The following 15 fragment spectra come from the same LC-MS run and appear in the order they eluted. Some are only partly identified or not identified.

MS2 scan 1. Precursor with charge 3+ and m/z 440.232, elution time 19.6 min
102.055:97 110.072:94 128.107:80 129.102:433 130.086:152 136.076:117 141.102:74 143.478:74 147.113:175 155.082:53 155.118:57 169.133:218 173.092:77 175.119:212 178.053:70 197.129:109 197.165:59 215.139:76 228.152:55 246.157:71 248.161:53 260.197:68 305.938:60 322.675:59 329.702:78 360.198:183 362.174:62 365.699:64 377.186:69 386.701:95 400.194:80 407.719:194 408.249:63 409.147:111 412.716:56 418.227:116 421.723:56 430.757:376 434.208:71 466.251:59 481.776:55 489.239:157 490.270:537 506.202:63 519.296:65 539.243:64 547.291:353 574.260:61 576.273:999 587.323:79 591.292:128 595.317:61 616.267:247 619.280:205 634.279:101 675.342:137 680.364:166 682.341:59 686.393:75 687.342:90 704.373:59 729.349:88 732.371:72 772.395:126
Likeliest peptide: no confident match

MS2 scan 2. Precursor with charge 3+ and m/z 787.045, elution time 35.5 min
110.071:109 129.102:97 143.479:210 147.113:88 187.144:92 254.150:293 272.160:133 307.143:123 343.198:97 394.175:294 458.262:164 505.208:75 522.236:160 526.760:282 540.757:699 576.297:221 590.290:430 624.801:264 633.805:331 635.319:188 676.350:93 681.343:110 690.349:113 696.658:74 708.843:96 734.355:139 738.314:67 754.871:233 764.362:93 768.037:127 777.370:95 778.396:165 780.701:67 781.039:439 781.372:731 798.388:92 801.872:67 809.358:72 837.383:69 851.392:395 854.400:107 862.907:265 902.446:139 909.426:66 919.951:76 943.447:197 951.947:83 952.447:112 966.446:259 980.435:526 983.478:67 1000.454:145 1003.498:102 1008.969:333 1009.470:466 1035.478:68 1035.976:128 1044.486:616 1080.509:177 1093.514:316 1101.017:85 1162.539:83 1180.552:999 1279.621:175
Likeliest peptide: GTIANDK[Carbamidomethyl]GEHVSIESEIQSC[Carbamidomethyl]K [45%]; or GTIAND[Carbamidomethyl]KGEHVSIESEIQSC[Carbamidomethyl]K [20%]; or GTIANDKGE[Carbamidomethyl]HVSIESEIQSC[Carbamidomethyl]K [10%]
The fragments leave the site open.
Peak assignments for the first candidate: 1180.552 y10, 781.372 prec-NH3³⁺, 540.757 b10²⁺, 1044.486 y18²⁺, 980.435 y8, 1009.470 y17²⁺ M+1, 781.039 prec-H2O³⁺, 590.290 b11²⁺, 851.392 y7, 1008.969 y17²⁺, 633.805 b12²⁺, 1093.514 y9, 394.175 y3, 254.150 b3-H2O, 862.907 b16²⁺, 624.801 b12-H2O²⁺, 754.871 b14²⁺, 943.447 b9, 635.319 y5, 1080.509 b10, 1279.621 y11, 522.236 y4, 1000.454 y17-NH3²⁺, 734.355 y19³⁺, 272.160 b3, 1035.976 y18-NH3²⁺, 768.037 y20³⁺, 307.143 y2, 690.349 b13²⁺, 952.447 y16²⁺ M+1, 681.343 b13-H2O²⁺, 110.071 imm. H, 854.400 b16-NH3²⁺, 343.198 b4, 129.102 y1-H2O, 708.843 y12²⁺, 764.362 y6, 798.388 b15²⁺, 147.113 y1, 1162.539 b11-NH3, 951.947 y16²⁺, 505.208 y4-NH3, 696.658 y18³⁺, 1035.478 y18-H2O²⁺, 983.478 b18²⁺, 801.872 y14²⁺

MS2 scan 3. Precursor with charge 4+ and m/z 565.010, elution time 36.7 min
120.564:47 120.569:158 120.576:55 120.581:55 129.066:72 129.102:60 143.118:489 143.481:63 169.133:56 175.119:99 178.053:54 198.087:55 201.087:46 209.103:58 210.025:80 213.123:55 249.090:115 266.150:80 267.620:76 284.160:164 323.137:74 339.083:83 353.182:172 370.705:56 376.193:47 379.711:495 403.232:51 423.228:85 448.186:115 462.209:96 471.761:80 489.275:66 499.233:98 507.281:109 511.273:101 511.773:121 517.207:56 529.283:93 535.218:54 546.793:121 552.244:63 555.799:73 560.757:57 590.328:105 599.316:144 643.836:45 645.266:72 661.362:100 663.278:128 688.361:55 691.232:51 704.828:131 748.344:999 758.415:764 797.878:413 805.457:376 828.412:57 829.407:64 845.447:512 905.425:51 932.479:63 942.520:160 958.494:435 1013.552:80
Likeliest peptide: M[Oxidation]TAQSQVSWAHPEYIKRR plus an iron(III) ion in place of three protons (+52.911 Da), site not determined [40%]
Peak assignments: 748.344 y11²⁺, 797.878 y12²⁺, 704.828 y10²⁺, 663.278 b6, 448.186 b4, 249.090 b2, 175.119 y1, 499.233 y11³⁺, 645.266 b6-H2O, 560.757 prec-NH3⁴⁺, 517.207 b5-H2O, 535.218 b5, 905.425 y14²⁺

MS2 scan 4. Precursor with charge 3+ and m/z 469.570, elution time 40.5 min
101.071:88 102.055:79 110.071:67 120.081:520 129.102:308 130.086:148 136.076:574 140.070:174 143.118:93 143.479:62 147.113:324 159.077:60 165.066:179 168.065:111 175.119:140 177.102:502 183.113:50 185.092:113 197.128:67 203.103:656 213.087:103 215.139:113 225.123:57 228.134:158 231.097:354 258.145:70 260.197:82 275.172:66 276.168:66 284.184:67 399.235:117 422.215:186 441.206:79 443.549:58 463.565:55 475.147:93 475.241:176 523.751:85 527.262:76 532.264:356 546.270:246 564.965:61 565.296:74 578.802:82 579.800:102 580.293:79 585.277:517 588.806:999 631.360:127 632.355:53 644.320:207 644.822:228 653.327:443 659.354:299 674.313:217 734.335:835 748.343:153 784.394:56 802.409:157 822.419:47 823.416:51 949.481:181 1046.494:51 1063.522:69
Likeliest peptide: no reliable match

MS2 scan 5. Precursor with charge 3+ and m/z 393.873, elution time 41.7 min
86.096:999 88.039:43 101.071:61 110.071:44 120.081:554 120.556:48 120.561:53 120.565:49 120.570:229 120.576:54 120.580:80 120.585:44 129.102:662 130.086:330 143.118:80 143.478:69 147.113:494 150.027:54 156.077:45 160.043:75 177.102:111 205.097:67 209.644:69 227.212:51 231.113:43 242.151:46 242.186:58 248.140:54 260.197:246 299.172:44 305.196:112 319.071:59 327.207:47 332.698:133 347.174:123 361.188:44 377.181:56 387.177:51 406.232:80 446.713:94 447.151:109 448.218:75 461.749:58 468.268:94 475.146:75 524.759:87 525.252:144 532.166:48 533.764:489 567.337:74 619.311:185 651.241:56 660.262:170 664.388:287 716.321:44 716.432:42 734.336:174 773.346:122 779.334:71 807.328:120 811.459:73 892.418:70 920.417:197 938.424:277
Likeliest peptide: IKGFDD[Dehydrated]DFIK [40%]; or IKGFDDD[Dehydrated]FIK [40%]; or IKGFD[Dehydrated]DDFIK [5%]
The fragments leave the site open.
Peak assignments for the first candidate: 86.096 imm. L/I, 129.102 y1-H2O, 120.081 imm. F, 147.113 y1, 533.764 y9²⁺, 130.086 y1-NH3, 938.424 y8, 260.197 y2, 920.417 b8, 619.311 y5, 734.336 y6, 525.252 y9-NH3²⁺, 773.346 b7, 177.102 int. GF-CO, 524.759 y9-H2O²⁺, 475.146 int. FDD[Dehydrated]D, 448.218 int. KGFD, 892.418 a8, 205.097 int. GF, 242.186 b2, 387.177 b7²⁺, 716.321 y6-H2O, 88.039 imm. D

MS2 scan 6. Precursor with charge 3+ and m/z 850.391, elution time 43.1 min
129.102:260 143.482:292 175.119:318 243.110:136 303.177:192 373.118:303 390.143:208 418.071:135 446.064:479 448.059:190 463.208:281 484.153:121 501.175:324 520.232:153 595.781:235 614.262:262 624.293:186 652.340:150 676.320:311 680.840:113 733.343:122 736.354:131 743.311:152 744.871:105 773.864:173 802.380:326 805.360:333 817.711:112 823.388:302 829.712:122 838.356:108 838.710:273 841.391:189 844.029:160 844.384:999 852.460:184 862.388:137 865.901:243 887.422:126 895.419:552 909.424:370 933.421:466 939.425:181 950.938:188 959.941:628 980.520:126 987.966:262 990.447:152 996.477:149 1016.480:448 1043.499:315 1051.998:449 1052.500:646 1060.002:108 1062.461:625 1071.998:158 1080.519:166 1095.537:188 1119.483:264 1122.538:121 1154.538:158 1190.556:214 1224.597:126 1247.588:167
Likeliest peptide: QNM[Oxidation]QLEWDQLK[Carbamidomethyl]EQENVC[Carbamidomethyl]QR [60%]; or QNM[Oxidation]QLEWDQLKE[Carbamidomethyl]QENVC[Carbamidomethyl]QR [10%]
The fragments leave the site open.
Peak assignments for the first candidate: 844.384 prec-H2O³⁺, 959.941 y14²⁺, 1062.461 y8, 895.419 y13²⁺, 933.421 y7, 1016.480 y15²⁺, 805.360 y6, 802.380 y12²⁺, 501.175 b4-NH3, 175.119 y1, 676.320 y5, 373.118 b3-NH3, 463.208 y3, 614.262 b5-NH3, 390.143 b3, 303.177 y2, 950.938 y14-H2O²⁺, 624.293 y9²⁺, 1247.588 y9, 1080.519 y16²⁺, 1071.998 y16-NH3²⁺, 743.311 b6-NH3, 243.110 b2, 736.354 y11-NH3²⁺, 680.840 y10²⁺, 744.871 y11²⁺

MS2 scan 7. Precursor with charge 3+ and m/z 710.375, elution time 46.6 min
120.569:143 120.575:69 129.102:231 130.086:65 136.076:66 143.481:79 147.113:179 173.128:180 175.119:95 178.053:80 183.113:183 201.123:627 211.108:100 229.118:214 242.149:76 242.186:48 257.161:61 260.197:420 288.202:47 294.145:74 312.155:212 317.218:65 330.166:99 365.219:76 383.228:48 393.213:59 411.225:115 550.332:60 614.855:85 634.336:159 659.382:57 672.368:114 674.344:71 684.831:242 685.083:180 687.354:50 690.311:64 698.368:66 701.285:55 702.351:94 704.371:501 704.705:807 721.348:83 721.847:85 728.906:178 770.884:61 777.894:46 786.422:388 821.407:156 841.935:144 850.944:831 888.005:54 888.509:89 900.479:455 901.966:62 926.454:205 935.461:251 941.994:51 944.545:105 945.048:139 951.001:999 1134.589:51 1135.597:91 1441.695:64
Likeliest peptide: EVTVEDLDEK[Carbamidomethyl]RAQIADLK [50%]; or EVTVEDLDEKRAQIAD[Carbamidomethyl]LK [15%]
The fragments leave the site open.
Peak assignments for the first candidate: 951.001 y16²⁺, 850.944 y14²⁺, 704.705 prec-NH3³⁺, 201.123 a2, 704.371 prec-H2O³⁺, 900.479 y15²⁺, 260.197 y2, 786.422 y13²⁺, 935.461 b16²⁺, 129.102 y1-H2O, 229.118 b2, 312.155 b3-H2O, 926.454 b16-H2O²⁺, 147.113 y1, 728.906 y12²⁺, 634.336 y16³⁺, 841.935 y14-H2O²⁺, 411.225 b4-H2O, 672.368 y11²⁺, 211.108 b2-H2O, 330.166 b3, 614.855 y10²⁺, 242.149 int. QI, 130.086 y1-NH3, 550.332 y9²⁺, 941.994 y16-H2O²⁺, 242.186 y2-H2O

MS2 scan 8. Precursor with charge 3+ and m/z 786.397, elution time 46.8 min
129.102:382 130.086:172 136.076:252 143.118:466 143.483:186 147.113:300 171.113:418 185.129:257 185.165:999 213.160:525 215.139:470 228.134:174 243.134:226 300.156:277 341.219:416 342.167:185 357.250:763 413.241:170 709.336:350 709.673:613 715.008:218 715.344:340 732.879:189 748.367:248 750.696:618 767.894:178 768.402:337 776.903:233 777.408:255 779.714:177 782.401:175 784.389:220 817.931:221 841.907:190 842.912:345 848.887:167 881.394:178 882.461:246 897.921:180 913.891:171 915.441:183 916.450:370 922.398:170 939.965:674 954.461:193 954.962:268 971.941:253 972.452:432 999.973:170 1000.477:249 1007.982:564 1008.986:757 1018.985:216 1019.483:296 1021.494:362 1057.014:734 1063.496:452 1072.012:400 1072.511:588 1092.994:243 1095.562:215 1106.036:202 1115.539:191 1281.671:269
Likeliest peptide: IVQANFN[Deamidated]C[Carbamidomethyl]KSVEEHETLPLK [85%]
Peak assignments: 185.165 a2, 357.250 y3, 1008.986 y17²⁺, 213.160 b2, 341.219 b3, 129.102 y1-H2O, 916.450 y15²⁺, 842.912 y14²⁺, 147.113 y1, 1281.671 y11, 1000.477 y17-NH3²⁺, 1095.562 y9, 1106.036 b19²⁺, 130.086 y1-NH3, 999.973 y17-H2O²⁺

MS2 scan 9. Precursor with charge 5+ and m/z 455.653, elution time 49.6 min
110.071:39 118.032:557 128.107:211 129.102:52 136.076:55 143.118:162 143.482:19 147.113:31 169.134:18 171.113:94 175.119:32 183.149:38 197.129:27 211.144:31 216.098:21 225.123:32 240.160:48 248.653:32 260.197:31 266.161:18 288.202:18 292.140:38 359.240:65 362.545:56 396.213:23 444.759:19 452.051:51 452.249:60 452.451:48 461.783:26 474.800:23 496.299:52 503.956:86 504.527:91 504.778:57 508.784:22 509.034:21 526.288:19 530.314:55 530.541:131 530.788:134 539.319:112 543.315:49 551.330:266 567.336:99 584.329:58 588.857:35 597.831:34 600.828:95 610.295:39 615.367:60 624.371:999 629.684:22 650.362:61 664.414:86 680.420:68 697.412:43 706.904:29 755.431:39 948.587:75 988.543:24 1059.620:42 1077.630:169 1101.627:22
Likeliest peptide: [Acetyl]-LSQEHKPLVDYNKLAHALR [85%]
Peak assignments: 128.107 a1, 567.336 y5, 600.828 y10²⁺, 503.956 y13³⁺, 680.420 y6, 359.240 y3, 650.362 y11²⁺, 452.249 prec-NH3⁵⁺, 362.545 y9³⁺, 136.076 imm. Y, 496.299 y4, 452.051 prec-H2O⁵⁺, 543.315 y9²⁺, 452.451 prec-NH3⁵⁺ M+1, 755.431 y13²⁺, 110.071 imm. H, 225.123 b2-H2O, 248.653 y4²⁺, 175.119 y1, 706.904 y12²⁺, 461.783 y8²⁺, 288.202 y2

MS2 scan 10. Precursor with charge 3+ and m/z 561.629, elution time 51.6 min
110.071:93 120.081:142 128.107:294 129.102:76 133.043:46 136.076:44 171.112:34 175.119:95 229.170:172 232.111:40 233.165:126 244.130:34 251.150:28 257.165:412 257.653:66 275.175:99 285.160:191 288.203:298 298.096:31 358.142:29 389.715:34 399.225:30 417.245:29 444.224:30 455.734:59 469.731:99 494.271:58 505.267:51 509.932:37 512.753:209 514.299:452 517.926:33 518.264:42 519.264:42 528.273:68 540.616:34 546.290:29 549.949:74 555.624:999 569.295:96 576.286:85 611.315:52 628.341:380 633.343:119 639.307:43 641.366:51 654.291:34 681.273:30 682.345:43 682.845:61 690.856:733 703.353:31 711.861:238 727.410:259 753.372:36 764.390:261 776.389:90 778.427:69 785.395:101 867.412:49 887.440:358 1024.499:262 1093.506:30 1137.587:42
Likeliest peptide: [Acetyl]-LFDKIHC[Carbamidomethyl]VNPEIR [85%]
Peak assignments: 555.624 prec-H2O³⁺, 690.856 y11²⁺, 514.299 y4, 628.341 y5, 887.440 y7, 288.203 y2, 128.107 a1, 1024.499 y8, 764.390 y12²⁺, 727.410 y6, 512.753 y8²⁺, 285.160 b2-H2O, 120.081 imm. F, 633.343 y10²⁺, 469.731 b7-H2O²⁺, 275.175 a2, 569.295 y9²⁺, 175.119 y1, 110.071 imm. H, 576.286 b9-H2O²⁺, 778.427 b6-H2O, 528.273 b8²⁺, 257.653 y4²⁺, 682.845 y11-NH3²⁺ M+1, 494.271 int. DKIH, 611.315 y5-NH3, 641.366 b5-H2O, 133.043 imm. C(cam), 682.345 y11-NH3²⁺, 1137.587 y9, 519.264 b8-H2O²⁺, 509.932 y12³⁺, 244.130 int. DK, 389.715 b6-H2O²⁺, 298.096 int. HC[Carbamidomethyl], 444.224 y7²⁺, 417.245 y3, 546.290 b4, 251.150 int. IH

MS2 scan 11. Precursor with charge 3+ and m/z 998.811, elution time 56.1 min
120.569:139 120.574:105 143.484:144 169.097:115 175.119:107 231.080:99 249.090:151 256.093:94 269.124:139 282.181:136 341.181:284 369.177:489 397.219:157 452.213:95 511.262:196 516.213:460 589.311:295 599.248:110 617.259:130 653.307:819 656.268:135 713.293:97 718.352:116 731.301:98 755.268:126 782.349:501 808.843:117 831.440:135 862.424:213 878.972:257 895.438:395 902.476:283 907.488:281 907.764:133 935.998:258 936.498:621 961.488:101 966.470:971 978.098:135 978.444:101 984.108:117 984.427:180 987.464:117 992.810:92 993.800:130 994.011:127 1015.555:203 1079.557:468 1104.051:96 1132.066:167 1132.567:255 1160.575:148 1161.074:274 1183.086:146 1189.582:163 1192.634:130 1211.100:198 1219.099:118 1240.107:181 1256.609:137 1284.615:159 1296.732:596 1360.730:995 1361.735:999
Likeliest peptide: none found

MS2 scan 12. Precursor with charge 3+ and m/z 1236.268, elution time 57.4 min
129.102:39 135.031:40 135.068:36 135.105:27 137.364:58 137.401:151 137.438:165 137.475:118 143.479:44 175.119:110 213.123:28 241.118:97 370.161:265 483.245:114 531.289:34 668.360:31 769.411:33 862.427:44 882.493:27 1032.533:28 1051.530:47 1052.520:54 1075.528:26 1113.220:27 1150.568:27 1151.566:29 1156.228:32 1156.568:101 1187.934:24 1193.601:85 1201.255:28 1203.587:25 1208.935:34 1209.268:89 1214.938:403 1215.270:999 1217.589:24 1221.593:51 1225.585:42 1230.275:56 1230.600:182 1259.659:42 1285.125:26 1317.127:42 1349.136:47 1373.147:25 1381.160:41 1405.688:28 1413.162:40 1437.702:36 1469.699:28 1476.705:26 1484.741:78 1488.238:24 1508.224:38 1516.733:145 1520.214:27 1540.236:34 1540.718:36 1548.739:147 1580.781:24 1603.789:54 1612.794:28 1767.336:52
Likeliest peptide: [Acetyl]-VDELKGTLQTM[Oxidation]MAENIRDNTELNAVTTELQDR [20%]; or [Acetyl]-VDELKGTLQTMM[Oxidation]AENIRDNTELNAVTTELQDR [15%]
The fragments leave the site open.
Peak assignments for the first candidate: 1215.270 prec-CH4SO³⁺ M+1, 1214.938 prec-CH4SO³⁺, 1230.600 prec-NH3³⁺, 175.119 y1, 1230.275 prec-H2O³⁺, 1603.789 y14, 1051.530 y18²⁺, 862.427 y7, 1259.659 y11, 531.289 y4, 1151.566 y20²⁺, 1032.533 y9, 1476.705 b13

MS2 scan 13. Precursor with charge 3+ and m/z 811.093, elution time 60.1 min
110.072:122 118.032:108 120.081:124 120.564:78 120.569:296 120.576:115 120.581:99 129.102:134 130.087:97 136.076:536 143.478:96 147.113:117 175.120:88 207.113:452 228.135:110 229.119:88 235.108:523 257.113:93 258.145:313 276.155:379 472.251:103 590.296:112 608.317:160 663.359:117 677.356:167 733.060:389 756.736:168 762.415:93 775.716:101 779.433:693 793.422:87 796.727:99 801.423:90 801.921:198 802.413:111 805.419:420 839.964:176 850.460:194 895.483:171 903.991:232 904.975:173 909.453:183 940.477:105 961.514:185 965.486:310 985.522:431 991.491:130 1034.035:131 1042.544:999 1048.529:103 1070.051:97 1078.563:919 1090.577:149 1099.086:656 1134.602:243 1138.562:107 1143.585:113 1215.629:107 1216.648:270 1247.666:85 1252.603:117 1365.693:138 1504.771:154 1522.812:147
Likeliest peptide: YALNYQRPPLHIDKFDEK[Formyl]R [55%]; or YALNYQRPPLHIDK[Formyl]FDEKR [30%]
The fragments leave the site open.
Peak assignments for the first candidate: 1042.544 y16²⁺, 1078.563 y8, 1099.086 y17²⁺, 136.076 imm. Y, 235.108 b2, 207.113 a2, 985.522 y15²⁺, 805.419 prec-NH3³⁺, 733.060 y17³⁺, 965.486 y7, 1216.648 b10, 1134.602 y18²⁺, 903.991 y14²⁺, 850.460 y6, 909.453 b7, 839.964 y13²⁺, 895.483 y14-NH3²⁺, 756.736 y18³⁺, 677.356 b11²⁺, 608.317 y9²⁺, 1504.771 y12-H2O, 1090.577 y17-NH3²⁺, 1522.812 y12, 1034.035 y16-NH3²⁺, 120.081 imm. F, 110.072 imm. H, 228.135 int. LN, 1215.629 y9, 229.119 int. ID, 175.120 y1

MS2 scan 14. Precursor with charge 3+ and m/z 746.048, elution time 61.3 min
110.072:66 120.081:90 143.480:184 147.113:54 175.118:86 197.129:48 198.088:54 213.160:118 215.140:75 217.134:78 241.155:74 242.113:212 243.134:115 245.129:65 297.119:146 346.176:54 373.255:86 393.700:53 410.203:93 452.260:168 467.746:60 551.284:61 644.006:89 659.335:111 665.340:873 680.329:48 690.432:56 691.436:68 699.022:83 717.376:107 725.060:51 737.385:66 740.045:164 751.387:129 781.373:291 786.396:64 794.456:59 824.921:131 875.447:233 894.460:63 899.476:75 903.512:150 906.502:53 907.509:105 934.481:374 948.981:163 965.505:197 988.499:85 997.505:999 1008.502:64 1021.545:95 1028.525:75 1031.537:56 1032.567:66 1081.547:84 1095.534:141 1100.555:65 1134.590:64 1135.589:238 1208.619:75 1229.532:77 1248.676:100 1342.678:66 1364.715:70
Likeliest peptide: [Formyl]-ITPFTFHGVISNITEM[Oxidation]KEK [60%]; or IT[Formyl]PFTFHGVISNITEM[Oxidation]KEK [30%]
The fragments leave the site open.
Peak assignments for the first candidate: 997.505 y17²⁺, 665.340 y17³⁺, 781.373 y6, 875.447 y15²⁺, 965.505 y17-CH4SO²⁺, 740.045 prec-H2O³⁺, 948.981 y16²⁺, 1095.534 y9, 824.921 y14²⁺, 751.387 y13²⁺, 243.134 b2, 717.376 y6-CH4SO, 120.081 imm. F, 988.499 y17-H2O²⁺, 699.022 y18³⁺, 1208.619 y10, 215.140 a2, 1028.525 b9, 1364.715 y12, 110.072 imm. H, 1342.678 b12, 1008.502 y8, 894.460 y7, 551.284 y4, 1031.537 y9-CH4SO, 147.113 y1, 346.176 int. TPF, 680.329 y5

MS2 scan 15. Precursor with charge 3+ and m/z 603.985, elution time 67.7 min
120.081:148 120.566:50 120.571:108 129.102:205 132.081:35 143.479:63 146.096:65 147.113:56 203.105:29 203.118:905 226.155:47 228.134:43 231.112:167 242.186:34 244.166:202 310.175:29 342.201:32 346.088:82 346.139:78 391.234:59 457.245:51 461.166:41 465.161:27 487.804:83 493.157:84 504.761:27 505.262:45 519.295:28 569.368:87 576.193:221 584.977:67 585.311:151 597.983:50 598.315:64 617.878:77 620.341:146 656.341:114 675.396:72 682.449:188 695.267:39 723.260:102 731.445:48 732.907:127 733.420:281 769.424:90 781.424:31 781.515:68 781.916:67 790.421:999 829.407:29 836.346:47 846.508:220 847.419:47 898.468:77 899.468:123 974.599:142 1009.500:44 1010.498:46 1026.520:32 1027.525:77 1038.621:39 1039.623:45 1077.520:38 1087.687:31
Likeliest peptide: [Delta:H(2)C(2)]-GFDDDFIKLLTQFPK [85%]
Peak assignments: 790.421 y13²⁺, 203.118 a2, 733.420 y6, 576.193 b5, 846.508 y7, 129.102 y1-H2O, 244.166 y2, 231.112 b2, 120.081 imm. F, 620.341 y5, 974.599 y8, 732.907 y12²⁺, 723.260 b6, 493.157 int. FDDD, 487.804 y8²⁺, 346.088 int. DDD, 346.139 b3, 617.878 y10²⁺, 675.396 y11²⁺, 598.315 prec-NH3³⁺, 391.234 y3, 147.113 y1, 597.983 prec-H2O³⁺, 836.346 b7, 226.155 y2-H2O, 461.166 b4, 695.267 a6, 1077.520 b9, 242.186 int. IK, 1087.687 y9, 519.295 y4

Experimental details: Species of origin: Caenorhabditis elegans. Conditions of this sample: treatment: BS3 cross-linking; dose: 0.5 mM BS3; extract: in-gel trypsin digest of cross-linked bands. The peptides result from digestion with trypsin. Spectrometer: Orbitrap Ascend.